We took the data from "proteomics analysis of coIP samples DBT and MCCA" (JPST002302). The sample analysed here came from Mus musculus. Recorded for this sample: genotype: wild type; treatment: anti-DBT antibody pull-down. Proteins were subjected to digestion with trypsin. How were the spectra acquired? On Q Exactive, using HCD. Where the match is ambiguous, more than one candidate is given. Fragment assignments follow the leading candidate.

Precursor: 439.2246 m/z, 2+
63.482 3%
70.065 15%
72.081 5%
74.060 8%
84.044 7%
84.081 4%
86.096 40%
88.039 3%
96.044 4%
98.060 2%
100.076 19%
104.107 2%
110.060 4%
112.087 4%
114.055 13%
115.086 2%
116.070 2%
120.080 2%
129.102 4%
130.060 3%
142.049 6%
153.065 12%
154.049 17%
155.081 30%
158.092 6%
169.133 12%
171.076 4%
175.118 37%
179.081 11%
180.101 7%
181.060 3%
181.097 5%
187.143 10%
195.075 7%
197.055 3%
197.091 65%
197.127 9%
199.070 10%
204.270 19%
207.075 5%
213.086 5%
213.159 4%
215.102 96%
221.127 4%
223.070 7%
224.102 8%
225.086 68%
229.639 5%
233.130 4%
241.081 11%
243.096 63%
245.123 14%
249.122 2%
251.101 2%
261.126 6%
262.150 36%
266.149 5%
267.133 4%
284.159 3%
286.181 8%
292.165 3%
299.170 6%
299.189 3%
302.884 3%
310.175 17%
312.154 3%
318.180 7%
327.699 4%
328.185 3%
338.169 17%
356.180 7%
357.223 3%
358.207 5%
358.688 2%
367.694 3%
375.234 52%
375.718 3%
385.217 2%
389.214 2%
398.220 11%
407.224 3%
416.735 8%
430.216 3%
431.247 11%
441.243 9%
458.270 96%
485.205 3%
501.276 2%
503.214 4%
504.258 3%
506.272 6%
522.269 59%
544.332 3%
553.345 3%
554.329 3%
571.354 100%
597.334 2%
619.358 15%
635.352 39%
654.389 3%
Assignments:
y1: 175.118
y2: 262.150
y3: 375.234
y4: 522.269
y5: 635.352
y5^2: 318.180
b1: 142.049
b2: 243.096
b3: 356.180
b4: 503.214
y1-17: 158.092
y2-17: 245.123
y3-18: 357.223
y3-17: 358.207
y4-64: 458.270
y4-18: 504.258
y5-64: 571.354
y5-64^2: 286.181
b2-18: 225.086
b3-18: 338.169
b4-18: 485.205
a1: 114.055
a2: 215.102
a3: 328.185
parent-64^2: 407.224
parent-18^2: 430.216
int LM(+15.99)-28: 233.130
int LM(+15.99): 261.126
imm(T): 74.060
imm(L/I): 86.096
imm(D): 88.039
imm(R-17): 112.087
Peptide matches:
  (+26.02)-DTLM(+15.99)ISR - good
PTMs: an acetaldehyde adduct on the N-terminus and oxidation on M4
Theoretical neutral mass: 876.4375 Da
Backbone bonds with an ion: 6 of 6